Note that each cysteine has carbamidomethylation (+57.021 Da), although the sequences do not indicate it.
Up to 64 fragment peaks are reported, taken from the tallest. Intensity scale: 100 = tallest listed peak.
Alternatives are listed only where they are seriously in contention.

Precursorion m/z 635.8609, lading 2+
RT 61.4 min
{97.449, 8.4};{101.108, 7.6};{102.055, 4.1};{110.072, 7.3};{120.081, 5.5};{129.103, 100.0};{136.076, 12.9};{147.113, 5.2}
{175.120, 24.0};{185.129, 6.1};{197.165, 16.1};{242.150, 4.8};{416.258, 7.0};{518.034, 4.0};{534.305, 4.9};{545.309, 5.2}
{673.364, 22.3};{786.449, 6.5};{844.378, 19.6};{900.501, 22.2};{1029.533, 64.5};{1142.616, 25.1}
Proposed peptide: KIENLQEQLR
Assignment confidence: 99%
Could also be: none close
Modified residues: none
Theoretical neutral mass: 1269.7041 Da
Mass error: +2.5 ppm
Share of listed intensity explained: 50%
Bond coverage: 8 of 9
Matched peaks:
175.120 y1
416.258 y3
545.309 y4
673.364 y5
786.449 y6
900.501 y7
1029.533 y8
1142.616 y9
101.108 a1
242.150 int(LQ)
102.055 imm E

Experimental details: The sample was sourced from Mus musculus. Whole brain lysate pretreated with GDP or GTPγS; anti-Gαo or control IgG crosslinked-bead IP; short SDS-PAGE gel plug, in-gel trypsin digestion; nanoACQUITY UPLC C18, Q Exactive Plus DDA HCD. Sample details: material: whole brain lysate immunoprecipitate; treatment: control IgG IP; extract: gel plug in-gel tryptic digest. Protease for the digest: trypsin. For these measurements the instrument was Q Exactive Plus.